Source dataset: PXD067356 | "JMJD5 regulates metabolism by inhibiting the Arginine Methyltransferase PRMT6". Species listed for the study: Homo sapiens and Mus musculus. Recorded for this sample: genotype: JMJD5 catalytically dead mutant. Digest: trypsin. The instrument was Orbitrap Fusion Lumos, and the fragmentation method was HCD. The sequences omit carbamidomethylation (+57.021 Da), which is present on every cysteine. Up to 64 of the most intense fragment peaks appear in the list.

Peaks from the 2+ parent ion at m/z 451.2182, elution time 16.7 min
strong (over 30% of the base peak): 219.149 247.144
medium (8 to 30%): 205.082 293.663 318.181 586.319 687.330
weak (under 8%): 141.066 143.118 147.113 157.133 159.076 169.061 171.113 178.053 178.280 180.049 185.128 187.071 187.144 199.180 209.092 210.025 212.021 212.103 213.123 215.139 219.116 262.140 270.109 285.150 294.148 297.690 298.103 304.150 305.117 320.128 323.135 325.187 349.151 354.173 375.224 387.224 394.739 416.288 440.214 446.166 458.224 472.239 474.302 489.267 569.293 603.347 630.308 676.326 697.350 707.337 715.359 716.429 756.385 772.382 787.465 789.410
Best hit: EGEPNLDK, almost certain
PTMs: none; Calculated mass: 900.4189 Da; Error: +3.3 ppm; Intensity explained: 23%; Cleavages seen: 7 of 7; Species: Homo sapiens; Observed mass: 900.422 Da; Residues the ladder does not order: none
Matched peaks:
* 147.113 = y1
* 159.076 = a2
* 169.061 = b2-18
* 187.071 = b2
* 262.140 = y2
* 285.150 = y5-17(2+)
* 293.663 = y5(2+)
* 298.103 = b3-18
* 325.187 = int(PNL)
* 375.224 = y3
* 440.214 = int(PNLD)
* 472.239 = y4-17
* 489.267 = y4
* 569.293 = y5-17
* 586.319 = y5
* 697.350 = y6-18
* 715.359 = y6
* 772.382 = y7